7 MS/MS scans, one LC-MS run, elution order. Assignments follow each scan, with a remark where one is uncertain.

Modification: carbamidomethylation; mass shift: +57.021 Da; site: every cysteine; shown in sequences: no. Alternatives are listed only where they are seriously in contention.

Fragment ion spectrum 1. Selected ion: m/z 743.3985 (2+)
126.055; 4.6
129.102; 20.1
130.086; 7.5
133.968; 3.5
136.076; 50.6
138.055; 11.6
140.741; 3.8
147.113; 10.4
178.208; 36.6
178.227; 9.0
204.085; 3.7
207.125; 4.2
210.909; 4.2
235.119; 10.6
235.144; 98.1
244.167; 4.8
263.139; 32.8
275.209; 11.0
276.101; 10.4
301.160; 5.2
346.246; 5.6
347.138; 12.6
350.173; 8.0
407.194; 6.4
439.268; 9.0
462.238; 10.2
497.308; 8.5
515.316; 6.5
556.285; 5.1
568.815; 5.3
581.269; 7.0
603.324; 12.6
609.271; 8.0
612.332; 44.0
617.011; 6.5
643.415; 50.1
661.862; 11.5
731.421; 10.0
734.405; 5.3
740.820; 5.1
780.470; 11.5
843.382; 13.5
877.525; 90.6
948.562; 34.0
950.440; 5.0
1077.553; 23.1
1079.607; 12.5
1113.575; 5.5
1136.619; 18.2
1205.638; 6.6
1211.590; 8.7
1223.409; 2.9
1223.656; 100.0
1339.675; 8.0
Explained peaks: y1 +K = 147.113, y2 +K = 275.209, y3 +A = 346.246, y6 +PSL = 643.415, y7 +H = 780.470, y8 +P = 877.525, y8++ = 439.268, y9 +A = 948.562, y10 +M = 1079.607, y11 +G = 1136.619, y11++ = 568.815, y12 +S = 1223.656, y12++ = 612.332, y13++ +V = 661.862, b2 +YV = 263.139, b3 +S = 350.173, b4 +G = 407.194, b6 +MA = 609.271, b8 +PH = 843.382, b12 = 1211.590, b13 +K = 1339.675, y1-H2O = 129.102, y1-NH3 = 130.086, y12-H2O = 1205.638, y12-H2O++ = 603.324, a2 = 235.144, internal PH-CO = 207.125, internal PH = 235.119, internal SGM = 276.101, internal SGMA = 347.138, internal PSLAK = 497.308, Y immonium = 136.076
Interpretation: YVSGMAPHPSLAKK
Conf.: 99%
Intensity explained: 81%; Observed mass: 1484.782 Da

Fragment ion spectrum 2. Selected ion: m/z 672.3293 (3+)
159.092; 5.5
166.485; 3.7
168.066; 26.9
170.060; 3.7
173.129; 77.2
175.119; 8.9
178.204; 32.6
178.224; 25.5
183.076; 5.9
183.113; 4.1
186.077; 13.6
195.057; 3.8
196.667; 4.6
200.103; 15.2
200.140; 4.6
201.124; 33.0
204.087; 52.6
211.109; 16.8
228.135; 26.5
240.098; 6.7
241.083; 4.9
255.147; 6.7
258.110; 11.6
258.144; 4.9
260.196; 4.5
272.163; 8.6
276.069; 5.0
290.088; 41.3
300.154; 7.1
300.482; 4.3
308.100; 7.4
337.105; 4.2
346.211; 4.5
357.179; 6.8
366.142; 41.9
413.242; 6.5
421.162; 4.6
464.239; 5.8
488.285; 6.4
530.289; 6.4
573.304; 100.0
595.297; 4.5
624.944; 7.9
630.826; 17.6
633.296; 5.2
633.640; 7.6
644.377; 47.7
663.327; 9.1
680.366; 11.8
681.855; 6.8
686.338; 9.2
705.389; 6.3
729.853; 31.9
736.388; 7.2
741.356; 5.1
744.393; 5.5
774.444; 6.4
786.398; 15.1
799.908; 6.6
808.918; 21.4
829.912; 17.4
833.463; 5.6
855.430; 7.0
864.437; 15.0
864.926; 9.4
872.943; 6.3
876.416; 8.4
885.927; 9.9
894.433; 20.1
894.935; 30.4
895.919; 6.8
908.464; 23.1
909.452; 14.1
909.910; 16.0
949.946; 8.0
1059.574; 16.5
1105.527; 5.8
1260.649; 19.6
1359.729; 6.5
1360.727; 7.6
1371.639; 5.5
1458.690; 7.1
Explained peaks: y3 +AQK = 346.211, y5 +AA = 488.285, y8 +SAK = 774.444, y12 = 1371.639, y12++ = 686.338, y13 +S = 1458.690, y13++ = 729.853, y14++ +L = 786.398, y15++ +S = 829.912, b2 +VQ = 228.135, b3 +E = 357.179, b8 = 894.433, y2-NH3 = 258.144, y16-NH3++ = 885.927, y17-NH3++ = 949.946, b2-NH3 = 211.109, b8-H2O = 876.416, a2 = 200.140, W immonium = 159.092
Interpretation: VQESLSSYW[Dioxidation]ESAKAAAQK
Conf.: 75%
Observed mass: 2013.966 Da

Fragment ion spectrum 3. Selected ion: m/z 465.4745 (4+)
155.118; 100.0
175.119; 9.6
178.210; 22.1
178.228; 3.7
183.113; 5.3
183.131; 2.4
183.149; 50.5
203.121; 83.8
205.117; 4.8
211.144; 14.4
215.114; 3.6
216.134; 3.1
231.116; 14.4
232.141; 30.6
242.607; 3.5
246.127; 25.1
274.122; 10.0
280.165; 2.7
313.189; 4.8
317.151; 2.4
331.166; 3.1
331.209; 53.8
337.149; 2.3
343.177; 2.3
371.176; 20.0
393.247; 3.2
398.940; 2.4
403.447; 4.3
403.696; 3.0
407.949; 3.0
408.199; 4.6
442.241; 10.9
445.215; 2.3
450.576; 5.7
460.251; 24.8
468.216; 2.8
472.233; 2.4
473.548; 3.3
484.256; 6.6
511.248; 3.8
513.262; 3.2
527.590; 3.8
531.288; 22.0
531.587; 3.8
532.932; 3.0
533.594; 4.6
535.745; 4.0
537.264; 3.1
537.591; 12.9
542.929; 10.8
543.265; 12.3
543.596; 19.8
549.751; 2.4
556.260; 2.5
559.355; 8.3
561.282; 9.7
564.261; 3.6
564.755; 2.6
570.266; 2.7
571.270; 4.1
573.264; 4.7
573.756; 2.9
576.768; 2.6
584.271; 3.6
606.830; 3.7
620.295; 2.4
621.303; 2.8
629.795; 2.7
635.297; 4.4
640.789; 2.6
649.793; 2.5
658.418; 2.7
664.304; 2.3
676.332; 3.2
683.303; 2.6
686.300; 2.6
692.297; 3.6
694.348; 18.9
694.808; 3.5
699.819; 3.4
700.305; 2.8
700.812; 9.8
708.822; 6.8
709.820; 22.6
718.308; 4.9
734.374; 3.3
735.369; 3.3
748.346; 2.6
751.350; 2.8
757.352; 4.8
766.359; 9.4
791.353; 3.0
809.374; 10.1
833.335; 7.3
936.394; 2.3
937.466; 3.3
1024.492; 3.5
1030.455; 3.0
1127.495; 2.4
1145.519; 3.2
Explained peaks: no ion series assigned
Interpretation: unassigned
Observed mass: 1857.869 Da

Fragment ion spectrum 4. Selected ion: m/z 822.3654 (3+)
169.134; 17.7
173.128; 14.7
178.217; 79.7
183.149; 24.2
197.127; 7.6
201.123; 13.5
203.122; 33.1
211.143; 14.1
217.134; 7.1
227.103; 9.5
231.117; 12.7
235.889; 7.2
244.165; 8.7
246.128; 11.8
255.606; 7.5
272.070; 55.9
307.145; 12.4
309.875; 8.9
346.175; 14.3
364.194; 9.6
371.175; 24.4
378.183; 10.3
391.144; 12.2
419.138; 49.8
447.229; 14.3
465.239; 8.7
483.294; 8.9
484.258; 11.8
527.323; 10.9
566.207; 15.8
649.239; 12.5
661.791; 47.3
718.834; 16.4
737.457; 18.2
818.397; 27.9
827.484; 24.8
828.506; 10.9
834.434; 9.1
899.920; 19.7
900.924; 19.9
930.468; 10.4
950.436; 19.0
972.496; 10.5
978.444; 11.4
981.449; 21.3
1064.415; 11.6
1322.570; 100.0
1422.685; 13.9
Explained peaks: y2 +CK = 307.145, y7 = 981.449, y10 +PED = 1322.570, y10++ = 661.791, y13++ +SLL = 818.397, y14++ +Y = 899.920, b2 +CQ[Ammonia-loss] = 272.070, b3 +F = 419.138, b4 +F = 566.207, b5-H2O = 649.239, a3 = 391.144, internal SL-CO = 173.128, internal LP-CO = 183.149, internal SL = 201.123, internal LP = 211.143, internal PE = 227.103
Interpretation: CQ[Ammonia-loss]FFTYSLLPEDCKEEKCK
Conf.: 40%
Observed mass: 2464.074 Da

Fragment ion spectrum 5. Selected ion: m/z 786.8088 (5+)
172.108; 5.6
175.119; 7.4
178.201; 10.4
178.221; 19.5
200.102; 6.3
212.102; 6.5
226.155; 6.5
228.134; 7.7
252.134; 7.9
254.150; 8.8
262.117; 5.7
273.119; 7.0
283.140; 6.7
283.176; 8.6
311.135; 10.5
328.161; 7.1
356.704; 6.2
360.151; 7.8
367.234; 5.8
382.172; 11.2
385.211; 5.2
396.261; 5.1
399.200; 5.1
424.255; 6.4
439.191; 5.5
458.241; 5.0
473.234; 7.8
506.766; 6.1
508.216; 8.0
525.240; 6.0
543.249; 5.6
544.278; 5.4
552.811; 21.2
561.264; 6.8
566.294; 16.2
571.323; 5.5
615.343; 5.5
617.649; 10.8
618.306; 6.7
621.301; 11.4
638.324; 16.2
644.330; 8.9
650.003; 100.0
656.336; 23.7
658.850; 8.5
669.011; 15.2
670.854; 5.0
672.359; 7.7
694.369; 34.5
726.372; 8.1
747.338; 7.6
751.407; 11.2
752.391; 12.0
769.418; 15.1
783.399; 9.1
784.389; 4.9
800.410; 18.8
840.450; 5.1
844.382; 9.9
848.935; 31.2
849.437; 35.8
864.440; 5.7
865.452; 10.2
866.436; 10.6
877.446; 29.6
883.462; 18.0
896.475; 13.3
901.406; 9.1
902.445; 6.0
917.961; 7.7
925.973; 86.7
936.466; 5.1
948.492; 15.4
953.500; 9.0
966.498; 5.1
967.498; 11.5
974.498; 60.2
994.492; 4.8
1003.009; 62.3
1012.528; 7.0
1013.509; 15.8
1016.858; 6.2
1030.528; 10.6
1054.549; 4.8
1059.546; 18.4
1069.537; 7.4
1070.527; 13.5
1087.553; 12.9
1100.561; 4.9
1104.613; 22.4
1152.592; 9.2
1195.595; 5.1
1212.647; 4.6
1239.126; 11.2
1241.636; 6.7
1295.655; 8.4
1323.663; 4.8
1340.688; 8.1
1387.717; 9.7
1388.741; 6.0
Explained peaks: y1 +R = 175.119, y5++ = 356.704, y9 = 1104.613, y9++ = 552.811, y11++ +PD = 658.850, y12 +A = 1387.717, y12++ = 694.369, y14++ +PN[Deamidated] = 800.410, y15++ +P = 848.935, y15+++ = 566.294, y16++ +G = 877.446, y17++ +P = 925.973, y17+++ = 617.649, y18++ +P = 974.498, y18+++ = 650.003, y19++ +G = 1003.009, y19+++ = 669.011, y20++ +L = 1059.546, y23++ +SGQ = 1195.595, y24++ +S = 1239.126, y25++ +L = 1295.655, y28+++ +PGV = 948.492, y29+++ +G = 967.498, y31+++ +NF = 1054.549, b2 +QA = 200.102, b4 +GA = 328.161, b5 +A = 399.200, b7 +GS = 543.249, b8 +L = 656.336, b9 +L = 769.418, b10 +N = 883.462, b11 +F = 1030.528, b12 +G = 1087.553, b14 +PG = 1241.636, b15 +V = 1340.688, y19-NH3++ = 994.492, b4-NH3 = 311.135, b5-NH3 = 382.172, b6-NH3 = 439.191, b7-H2O = 525.240, b8-H2O = 638.324, b9-H2O = 751.407, b9-NH3 = 752.391, b10-H2O = 865.452, b10-NH3 = 866.436, b11-H2O = 1012.528, b11-NH3 = 1013.509, b12-H2O = 1069.537, b12-NH3 = 1070.527, b15-NH3 = 1323.663, a2 = 172.108, precursor-NH3^5 = 783.399, internal GPG = 212.102, internal LN = 228.134, internal GPP = 252.134, internal PGV = 254.150, internal NF = 262.117, internal SGQ = 273.119, internal SSGQ = 360.151, internal PGVL = 367.234, internal PPGPPN[Deamidated] = 561.264, y15++ iso1 = 849.437
Interpretation: QAGAAGSLLNFGPGVLSSGQLGPPGPPN[Deamidated]APDHAALHPFRR
Conf.: 98%
Intensity explained: 78%; From protein: Inter-alpha-trypsin inhibitor heavy chain 4 (EGK_11564, G7ML30); Observed mass: 3929.008 Da

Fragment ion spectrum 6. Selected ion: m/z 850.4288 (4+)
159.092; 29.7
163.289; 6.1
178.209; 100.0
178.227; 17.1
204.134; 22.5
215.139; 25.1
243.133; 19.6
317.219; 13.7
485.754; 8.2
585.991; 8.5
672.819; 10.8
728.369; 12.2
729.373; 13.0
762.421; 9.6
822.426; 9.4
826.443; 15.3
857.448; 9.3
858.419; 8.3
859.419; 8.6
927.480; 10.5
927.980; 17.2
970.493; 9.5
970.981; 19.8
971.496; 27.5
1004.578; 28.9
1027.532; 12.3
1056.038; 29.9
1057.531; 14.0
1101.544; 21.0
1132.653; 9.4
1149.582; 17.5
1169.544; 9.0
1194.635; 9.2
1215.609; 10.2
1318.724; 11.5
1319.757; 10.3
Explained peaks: y2 +GK = 204.134, y3 +I = 317.219, y9 = 1004.578, y10 +K = 1132.653, y12 +GE = 1318.724, y14++ +FW = 826.443, y16++ +SD = 927.480, y17++ +S = 970.981, y18++ +L = 1027.532, y19++ +G = 1056.038, b2 +LE = 243.133, b8 = 970.493, b8++ = 485.754, b9 +M = 1101.544, b11++ +WG = 672.819, b12++ +L = 729.373, a2 = 215.139, W immonium = 159.092, y16++ iso1 = 927.980, b8 iso1 = 971.496
Interpretation: LEEGKHYLMWGLSSDFWGEKPNLSYIIGK isolated at M+1
Conf.: 90%
Intensity explained: 58%; Observed mass: 3397.686 Da (M+1 peak)

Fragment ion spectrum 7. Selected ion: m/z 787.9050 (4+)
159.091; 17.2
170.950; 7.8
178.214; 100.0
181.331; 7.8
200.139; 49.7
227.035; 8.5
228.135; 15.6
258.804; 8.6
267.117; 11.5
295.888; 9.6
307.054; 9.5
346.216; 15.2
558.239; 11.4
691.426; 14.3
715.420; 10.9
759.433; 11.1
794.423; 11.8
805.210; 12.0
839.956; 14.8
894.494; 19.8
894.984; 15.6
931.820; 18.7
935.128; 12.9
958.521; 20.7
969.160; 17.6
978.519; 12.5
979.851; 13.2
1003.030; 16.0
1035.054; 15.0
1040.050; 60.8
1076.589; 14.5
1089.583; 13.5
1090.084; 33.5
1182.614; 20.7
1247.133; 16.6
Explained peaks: y5 = 691.426, y5++ = 346.216, y15++ = 894.494, y16++ +Q = 958.521, y17++ +Y = 1040.050, y18++ +V = 1089.583, y19++ +W = 1182.614, y20++ +E = 1247.133, b2 +NL = 228.135, a2 = 200.139, W immonium = 159.091, y18++ iso1 = 1090.084
Interpretation: NLQNNAEWVYQGAIRQIDDIDLRFQK isolated at M+1
Conf.: 90%
Intensity explained: 44%; Observed mass: 3147.591 Da (M+1 peak)

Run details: Biological source: Macaca mulatta. Experimental condition: material: depleted plasma; health: cortical injury of primary motor cortex; time: 14 days after injury (before second infusion). For digestion, trypsin was used. Data were collected with HCD fragmentation on Orbitrap Fusion Lumos.